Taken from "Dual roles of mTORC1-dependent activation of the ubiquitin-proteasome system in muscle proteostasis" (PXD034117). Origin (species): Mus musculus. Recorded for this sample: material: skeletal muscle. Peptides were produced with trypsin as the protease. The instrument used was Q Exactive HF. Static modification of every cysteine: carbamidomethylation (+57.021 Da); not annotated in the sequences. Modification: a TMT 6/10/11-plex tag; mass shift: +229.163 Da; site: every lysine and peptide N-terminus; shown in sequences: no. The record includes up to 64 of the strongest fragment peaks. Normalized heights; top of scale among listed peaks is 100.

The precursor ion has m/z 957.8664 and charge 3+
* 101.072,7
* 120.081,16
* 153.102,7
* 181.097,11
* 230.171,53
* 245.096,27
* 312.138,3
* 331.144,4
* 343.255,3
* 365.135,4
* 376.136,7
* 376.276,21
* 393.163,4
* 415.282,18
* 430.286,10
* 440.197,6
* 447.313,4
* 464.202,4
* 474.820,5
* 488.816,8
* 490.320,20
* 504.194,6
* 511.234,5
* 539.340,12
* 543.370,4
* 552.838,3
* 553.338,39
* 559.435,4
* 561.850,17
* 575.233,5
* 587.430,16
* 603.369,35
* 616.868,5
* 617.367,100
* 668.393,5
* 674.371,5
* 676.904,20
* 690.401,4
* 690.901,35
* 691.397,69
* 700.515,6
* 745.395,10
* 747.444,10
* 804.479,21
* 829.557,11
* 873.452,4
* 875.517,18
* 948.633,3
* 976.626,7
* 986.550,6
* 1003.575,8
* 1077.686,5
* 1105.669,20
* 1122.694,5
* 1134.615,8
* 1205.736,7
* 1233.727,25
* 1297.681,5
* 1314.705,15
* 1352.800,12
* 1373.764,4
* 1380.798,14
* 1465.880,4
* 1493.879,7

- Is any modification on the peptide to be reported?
  Yes, the peptide has oxidation on M10.

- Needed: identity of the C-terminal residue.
  K, that is, lysine.

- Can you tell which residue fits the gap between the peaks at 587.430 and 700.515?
  Measured gap 113.085 versus residue mass 113.084: a match to leucine or isoleucine (L/I).

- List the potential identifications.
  {"KIEFEQFLPM[Oxidation]MQAISNNK": "highly likely, 90%", "KIEFEQFLPMM[Oxidation]QAISNNK": "less likely, 10%"}

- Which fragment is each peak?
  y1 at 376.276; y2 at 490.320; y4 at 691.397; y5 at 804.479; y6 at 875.517; y7 at 1003.575; y8 at 1134.615; b1 at 587.430; b2 at 700.515; b3 at 829.557; b3^2 at 415.282; b4 at 976.626; b4^2 at 488.816; b5 at 1105.669; b5^2 at 553.338; b6 at 1233.727; b6^2 at 617.367; b7 at 1380.798; b7^2 at 690.901; b8 at 1493.879; b8^2 at 747.444; y4-17 at 674.371; y7-17 at 986.550; y10-64 at 1314.705; a1 at 559.435; a4 at 948.633; a6 at 1205.736; a7 at 1352.800; a8 at 1465.880; int(PM[Oxidation]) at 245.096; int(MQA) at 331.144; int(PM[Oxidation]M) at 376.136; int(PM[Oxidation]MQ) at 504.194; int(PM[Oxidation]MQA) at 575.233; Imm-Q at 101.072; Imm-F at 120.081; whole tag at 230.171

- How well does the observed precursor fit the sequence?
  Error in ppm: +4.6 (calculated m/z 957.8620).

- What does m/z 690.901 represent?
  m/z 690.901, ion b7^2, the first 7 residues (KIEFEQF), charge 2+.

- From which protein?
  Myosin light chain 1/3, skeletal muscle isoform (Myl1, P05977), residues 101 to 118.